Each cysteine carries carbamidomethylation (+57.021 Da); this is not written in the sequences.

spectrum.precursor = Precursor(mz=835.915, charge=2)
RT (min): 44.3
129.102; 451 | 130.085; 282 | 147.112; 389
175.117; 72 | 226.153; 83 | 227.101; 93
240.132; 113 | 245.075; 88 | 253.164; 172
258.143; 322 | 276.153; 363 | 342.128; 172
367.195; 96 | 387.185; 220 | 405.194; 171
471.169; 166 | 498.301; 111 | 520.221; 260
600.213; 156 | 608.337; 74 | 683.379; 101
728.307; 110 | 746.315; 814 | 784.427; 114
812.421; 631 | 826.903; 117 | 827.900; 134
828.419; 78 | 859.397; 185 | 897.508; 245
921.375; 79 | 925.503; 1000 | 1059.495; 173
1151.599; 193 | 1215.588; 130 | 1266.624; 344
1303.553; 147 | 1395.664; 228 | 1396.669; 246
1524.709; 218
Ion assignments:
- 147.11: y1 +K
- 276.15: y2 +E
- 405.19: y3 +E
- 520.22: y4 +D
- 746.32: y6 +PE
- 859.40: y7 +L
- 498.30: b4
- 683.38: b6 +NA
- 812.42: b7 +E
- 925.50: b8 +L
- 1151.60: b10 +PE
- 1266.62: b11 +D
- 1395.66: b12 +E
- 1524.71: b13 +E
- 129.10: y1-H2O
- 130.09: y1-NH3
- 258.14: y2-H2O
- 387.19: y3-H2O
- 728.31: y6-H2O
- 253.16: b2-NH3
- 784.43: a7
- 897.51: a8
- 826.90: p-H2O^2
- 227.10: internal-PE
- 245.08: internal-ED
- 342.13: internal-PED
- 471.17: internal-PEDE
- 600.21: internal-PEDEE
- 1396.67: b12+i
Potential peptides:
  LRVENAELPEDEEK, firm, 99%
Modifications: none
Theoretical neutral mass: 1669.8159 Da
Share of listed intensity explained: 87%
From protein: 26S proteasome non-ATPase regulatory subunit 1 (PSMD1, A0A671Z475)
Organism: Sparus aurata
Order taken from the database: L1-E4, N5-A6, P9-E10

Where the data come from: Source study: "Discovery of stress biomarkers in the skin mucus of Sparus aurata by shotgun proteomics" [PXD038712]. Organism of origin: Sparus aurata. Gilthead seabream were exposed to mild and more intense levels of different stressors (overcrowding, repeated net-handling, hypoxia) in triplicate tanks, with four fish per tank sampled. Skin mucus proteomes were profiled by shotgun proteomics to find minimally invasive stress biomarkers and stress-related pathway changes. Conditions of this sample: material: skin mucus; treatment: hypoxia. enzyme=trypsin. Measurements were performed with Q Exactive as the instrument.